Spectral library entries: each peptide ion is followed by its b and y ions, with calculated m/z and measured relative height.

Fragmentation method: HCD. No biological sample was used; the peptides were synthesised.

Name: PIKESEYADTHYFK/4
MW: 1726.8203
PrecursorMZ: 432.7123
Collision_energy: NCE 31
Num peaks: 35
147.113 49 y1
211.144 20 b2
234.644 3 b4++
278.160 6 b5++
294.181 33 y2
297.655 35 y4++
339.239 6 b3
342.682 7 b6++
348.179 100 y5++
348.831 4 y8+++
405.693 17 y6++
424.213 14 b7++
424.535 7 b11+++
441.211 42 y7++
457.245 64 y3
459.732 6 b8++
468.282 12 b4
478.889 2 b12+++
506.568 19 y12+++
517.245 26 b9++
522.743 29 y8++
544.263 6 y13+++
555.314 5 b5
567.769 5 b10++
594.303 22 y4
636.299 9 b11++
684.356 9 b6
695.351 21 y5
759.349 8 y12++
810.378 30 y6
847.420 4 b7
881.415 27 y7
918.457 5 b8
1033.484 4 b9
1044.479 10 y8

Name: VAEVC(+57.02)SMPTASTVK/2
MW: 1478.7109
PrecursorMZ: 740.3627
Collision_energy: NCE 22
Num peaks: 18
147.113 6 y1
171.113 25 b2
300.155 49 b3
399.224 33 b4
434.261 6 y4
541.254 5 y10++
559.254 10 b5
590.789 18 y11++
646.286 5 b6
655.310 16 y12++
690.828 4 y13++
703.398 79 y7
777.327 16 b7
834.439 26 y8
921.471 60 y9
1081.502 100 y10
1180.570 34 y11
1309.613 10 y12

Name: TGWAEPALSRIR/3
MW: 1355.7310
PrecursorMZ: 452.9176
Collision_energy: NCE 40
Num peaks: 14
159.076 14 b2
175.119 46 y1
288.203 5 y2
345.156 4 b3
406.759 100 y7++
471.280 15 y8++
506.799 50 y9++
531.336 2 y4
599.838 13 y10++
628.349 12 y11++
644.420 3 y5
715.457 3 y6
812.510 11 y7
1012.590 2 y9

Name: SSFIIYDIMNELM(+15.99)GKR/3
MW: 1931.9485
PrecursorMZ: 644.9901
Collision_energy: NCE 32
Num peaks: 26
175.071 18 b2
175.119 14 y1
303.214 2 y2
310.681 1 y5++
322.140 42 b3
360.235 11 y3
432.224 4 y7++
435.224 21 b4
497.744 11 y8++
507.271 9 y4
548.308 3 b5
554.286 24 y9++
611.800 30 y10++
620.355 12 y5
693.331 91 y11++
749.397 12 y6
749.873 100 y12++
806.415 34 y13++
863.440 33 y7
879.950 13 y14++
923.466 2 y15++
994.481 36 y8
1107.565 9 y9
1222.592 15 y10
1385.655 9 y11
1498.739 2 y12

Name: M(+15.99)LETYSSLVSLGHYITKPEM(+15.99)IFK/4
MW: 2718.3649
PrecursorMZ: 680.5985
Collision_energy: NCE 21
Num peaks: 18
147.113 9 y1
261.127 57 b2
390.169 32 b3
390.702 8 y6++
491.217 10 b4
493.927 5 y12+++
560.632 9 y14+++
593.655 11 y15+++
631.350 13 y16+++
660.361 34 y17+++
689.371 35 y18+++
740.387 43 y12++
743.726 40 y19+++
777.408 58 y20+++
796.929 19 y13++
820.422 100 y21+++
840.445 69 y14++
889.979 32 y15++